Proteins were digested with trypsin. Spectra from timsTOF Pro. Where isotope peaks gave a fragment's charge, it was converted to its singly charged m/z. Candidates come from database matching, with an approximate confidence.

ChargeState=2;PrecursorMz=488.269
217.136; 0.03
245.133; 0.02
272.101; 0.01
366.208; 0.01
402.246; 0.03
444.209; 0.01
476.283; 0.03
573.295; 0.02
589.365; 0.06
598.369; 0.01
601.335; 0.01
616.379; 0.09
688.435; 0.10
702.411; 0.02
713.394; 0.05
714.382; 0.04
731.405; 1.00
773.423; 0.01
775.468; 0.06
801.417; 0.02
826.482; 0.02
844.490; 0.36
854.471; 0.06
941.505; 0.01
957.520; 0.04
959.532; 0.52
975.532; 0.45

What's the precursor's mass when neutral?
The expression (m/z − 1.00728) × 2 evaluates to 974.523 Da.

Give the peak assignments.
402.246 = y3 | 616.379 = y4 | 731.405 = y5 | 366.208 = y5++ | 844.490 = y6 | 245.133 = b2 | 801.417 = b6 | 598.369 = y4-H2O | 713.394 = y5-H2O | 714.382 = y5-NH3 | 826.482 = y6-H2O | 217.136 = a2 | 773.423 = a6 | 975.532 = p | 444.209 = DK[+86.0368]N internal

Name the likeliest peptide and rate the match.
1. MIDK[+86.0368]NLR (0.90)